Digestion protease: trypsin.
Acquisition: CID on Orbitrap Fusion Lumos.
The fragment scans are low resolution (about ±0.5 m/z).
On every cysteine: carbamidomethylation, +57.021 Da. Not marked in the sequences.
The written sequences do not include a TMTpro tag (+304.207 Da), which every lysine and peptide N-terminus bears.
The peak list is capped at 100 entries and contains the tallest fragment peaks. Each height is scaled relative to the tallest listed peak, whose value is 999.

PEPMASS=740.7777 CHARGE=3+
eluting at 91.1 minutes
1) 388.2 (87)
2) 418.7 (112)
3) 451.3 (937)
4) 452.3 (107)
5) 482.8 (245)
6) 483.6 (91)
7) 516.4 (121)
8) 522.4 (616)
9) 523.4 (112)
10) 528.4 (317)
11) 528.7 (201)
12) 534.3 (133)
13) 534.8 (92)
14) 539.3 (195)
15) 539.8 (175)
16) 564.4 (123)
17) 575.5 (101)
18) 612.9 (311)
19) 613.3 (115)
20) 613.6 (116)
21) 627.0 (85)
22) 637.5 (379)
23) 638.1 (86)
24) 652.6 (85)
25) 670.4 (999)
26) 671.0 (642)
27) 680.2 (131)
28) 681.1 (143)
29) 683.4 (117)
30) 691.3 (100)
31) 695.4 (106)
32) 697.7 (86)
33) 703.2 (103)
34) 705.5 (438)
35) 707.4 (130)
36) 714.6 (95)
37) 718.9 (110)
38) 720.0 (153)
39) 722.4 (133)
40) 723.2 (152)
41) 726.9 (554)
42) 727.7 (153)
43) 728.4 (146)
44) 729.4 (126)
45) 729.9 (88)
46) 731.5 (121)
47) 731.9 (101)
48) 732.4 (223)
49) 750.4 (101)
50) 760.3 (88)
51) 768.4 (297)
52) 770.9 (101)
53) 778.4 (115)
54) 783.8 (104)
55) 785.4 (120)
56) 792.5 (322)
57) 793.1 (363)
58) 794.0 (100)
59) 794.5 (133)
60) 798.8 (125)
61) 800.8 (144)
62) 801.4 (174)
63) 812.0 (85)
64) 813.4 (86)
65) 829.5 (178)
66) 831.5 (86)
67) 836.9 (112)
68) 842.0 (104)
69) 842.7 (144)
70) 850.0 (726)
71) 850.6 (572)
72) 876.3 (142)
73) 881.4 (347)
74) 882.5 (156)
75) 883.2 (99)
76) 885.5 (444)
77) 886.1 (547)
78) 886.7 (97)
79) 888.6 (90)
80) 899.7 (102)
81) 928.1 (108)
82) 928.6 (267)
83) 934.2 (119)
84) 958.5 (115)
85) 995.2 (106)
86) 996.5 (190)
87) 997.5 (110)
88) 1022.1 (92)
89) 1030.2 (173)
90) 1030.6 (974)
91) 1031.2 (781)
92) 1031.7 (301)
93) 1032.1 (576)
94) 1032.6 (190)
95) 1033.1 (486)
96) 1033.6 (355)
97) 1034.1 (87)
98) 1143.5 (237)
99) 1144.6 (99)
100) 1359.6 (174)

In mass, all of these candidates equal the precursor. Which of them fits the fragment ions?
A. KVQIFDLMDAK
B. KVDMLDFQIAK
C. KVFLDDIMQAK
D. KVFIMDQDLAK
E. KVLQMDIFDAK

A. Number of matched b and y ions: 17 for A, 8 for B, 7 for C, 8 for D and 11 for E.

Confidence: secure
Identified fragments: y1 = 451.3; y2 = 522.4; y3 = 637.5; y4 = 768.4; y5 = 881.4; y6 = 996.5; y7 = 1143.5; b3^2 = 482.8; b5^2 = 612.9; b6^2 = 670.4; b7^2 = 726.9; b8^2 = 792.5; b9^2 = 850.0; b10^2 = 885.5; y4-H2O = 750.4; y1 M+1 = 452.3; y2 M+1 = 523.4; y5 M+1 = 882.5; y6 M+1 = 997.5; y7 M+1 = 1144.6